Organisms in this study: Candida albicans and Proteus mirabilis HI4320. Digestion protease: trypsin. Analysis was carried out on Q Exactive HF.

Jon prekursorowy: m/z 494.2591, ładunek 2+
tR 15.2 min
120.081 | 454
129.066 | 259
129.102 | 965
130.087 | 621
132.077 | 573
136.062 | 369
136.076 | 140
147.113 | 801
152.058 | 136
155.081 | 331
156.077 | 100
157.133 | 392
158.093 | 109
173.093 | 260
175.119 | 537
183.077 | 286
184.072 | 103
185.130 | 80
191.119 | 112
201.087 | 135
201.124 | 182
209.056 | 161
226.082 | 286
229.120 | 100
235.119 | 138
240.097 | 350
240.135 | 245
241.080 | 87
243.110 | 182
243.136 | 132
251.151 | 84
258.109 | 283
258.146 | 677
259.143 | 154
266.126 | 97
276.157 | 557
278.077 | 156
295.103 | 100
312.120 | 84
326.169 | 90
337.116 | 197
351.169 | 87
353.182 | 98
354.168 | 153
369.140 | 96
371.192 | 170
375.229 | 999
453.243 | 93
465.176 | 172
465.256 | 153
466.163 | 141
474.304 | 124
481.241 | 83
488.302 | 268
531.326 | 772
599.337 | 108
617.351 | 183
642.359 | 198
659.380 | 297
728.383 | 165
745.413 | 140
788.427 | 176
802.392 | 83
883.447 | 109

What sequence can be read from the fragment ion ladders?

The precursor m/z of 494.2591 at charge 2+ translates to a neutral mass of 986.504 Da.

In the y series, reading runs from the C-terminus and begins at water plus a proton (19.018):
y1 147.113: +128.095 = K
y2 276.157: +129.044 = E
y3 375.229: +99.072 = V
y4 488.302: +113.073 = L/I
y5 617.351: +129.049 = E
y6 745.413: +128.062 = Q
Last y -> MH+ (whole peptide): 242.10 = tentatively N + Q, order unknown

So far the sequence reads [gap 242.10]QELVEK, with masses in place of the unread parts. Any L could be I.

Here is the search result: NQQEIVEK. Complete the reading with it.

The gap of 242.10 is NQ, calculated 242.102.
Its calculated mass is 986.503 Da, and the precursor gives 986.504.

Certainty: secure
Peaks accounted for: 147.113 (y1); 276.157 (y2); 375.229 (y3); 488.302 (y4); 617.351 (y5); 745.413 (y6); 243.110 (b2); 129.102 (y1-H2O); 130.087 (y1-NH3); 258.146 (y2-H2O); 599.337 (y5-H2O); 728.383 (y6-NH3); 226.082 (b2-NH3); 353.182 (int(QEI-H2O)); 371.192 (int(QEI))